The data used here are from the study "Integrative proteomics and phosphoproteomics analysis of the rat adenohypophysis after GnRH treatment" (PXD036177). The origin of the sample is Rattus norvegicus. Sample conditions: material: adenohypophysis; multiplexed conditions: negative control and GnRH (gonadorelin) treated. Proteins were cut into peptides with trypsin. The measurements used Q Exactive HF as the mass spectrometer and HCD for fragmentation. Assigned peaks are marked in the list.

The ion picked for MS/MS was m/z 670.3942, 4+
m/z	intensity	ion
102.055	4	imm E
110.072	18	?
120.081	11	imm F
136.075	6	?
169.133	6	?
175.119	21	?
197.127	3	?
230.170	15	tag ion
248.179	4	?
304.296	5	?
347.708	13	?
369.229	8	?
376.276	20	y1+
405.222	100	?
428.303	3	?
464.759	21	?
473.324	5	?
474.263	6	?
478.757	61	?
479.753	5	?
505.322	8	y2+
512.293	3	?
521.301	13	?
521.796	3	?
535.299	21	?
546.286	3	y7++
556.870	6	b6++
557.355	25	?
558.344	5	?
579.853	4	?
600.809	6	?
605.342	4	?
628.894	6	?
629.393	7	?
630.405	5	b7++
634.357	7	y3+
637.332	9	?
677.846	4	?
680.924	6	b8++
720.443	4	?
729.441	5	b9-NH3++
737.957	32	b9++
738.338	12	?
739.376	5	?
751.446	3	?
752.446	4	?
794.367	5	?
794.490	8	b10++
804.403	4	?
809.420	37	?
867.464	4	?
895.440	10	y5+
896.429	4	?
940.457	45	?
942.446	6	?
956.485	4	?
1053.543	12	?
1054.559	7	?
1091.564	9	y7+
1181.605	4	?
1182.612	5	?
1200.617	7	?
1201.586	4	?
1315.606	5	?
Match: [TMT6plex]-LTK[TMT6plex]PTLFTNIPVTC[Carbamidomethyl]EEK[TMT6plex] (0.99)
Mods: a TMT 6/10/11-plex tag on the N-terminus, a TMT 6/10/11-plex tag on K3, carbamidomethylation on C14 and a TMT 6/10/11-plex tag on K17
Theoretical neutral mass: 2677.5333 Da
Explained intensity: 21%
Cleavages seen: 9 of 16
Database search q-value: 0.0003
Precursor neutral mass: 2677.548 Da